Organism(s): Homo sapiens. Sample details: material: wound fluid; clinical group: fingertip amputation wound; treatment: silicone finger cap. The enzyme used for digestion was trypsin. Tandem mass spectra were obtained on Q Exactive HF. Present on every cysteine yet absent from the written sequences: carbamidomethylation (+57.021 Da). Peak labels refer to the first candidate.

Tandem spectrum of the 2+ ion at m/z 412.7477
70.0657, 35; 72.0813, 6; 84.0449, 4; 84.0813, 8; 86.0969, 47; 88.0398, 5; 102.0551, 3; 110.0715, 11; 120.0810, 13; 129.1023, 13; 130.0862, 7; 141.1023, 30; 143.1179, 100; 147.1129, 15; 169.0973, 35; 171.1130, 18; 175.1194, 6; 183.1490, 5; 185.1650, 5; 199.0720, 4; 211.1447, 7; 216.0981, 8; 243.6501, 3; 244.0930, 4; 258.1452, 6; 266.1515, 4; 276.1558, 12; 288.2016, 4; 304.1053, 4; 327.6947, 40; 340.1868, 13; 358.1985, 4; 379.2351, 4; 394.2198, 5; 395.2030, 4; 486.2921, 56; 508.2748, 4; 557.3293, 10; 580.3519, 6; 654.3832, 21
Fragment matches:
147.1129 y1 +K
276.1558 y2 +E
486.2921 y4 +PI
243.6501 y4++
557.3293 y5 +A
654.3832 y6 +P
327.6947 y6++
171.1130 b2 +GL
129.1023 y1-H2O
130.0862 y1-NH3
258.1452 y2-H2O
143.1179 a2
141.1023 int. PA-CO
169.0973 int. PA
183.1490 int. LP-CO
211.1447 int. LP
266.1515 int. PAP
340.1868 int. PIE
379.2351 int. LPAP
508.2748 int. PAPIE
70.0657 immonium P
84.0449 immonium E-H2O
84.0813 immonium K-NH3
86.0969 immonium L/I
102.0551 immonium E
Sequence: GLPAPIEK (99%)
Mods: none
Molecular formula: C38H65N9O11
Calculated monoisotopic mass: 823.4804 Da
Mass error: +0.6 ppm
Share of listed intensity explained: 85%
Observed mass: 823.481 Da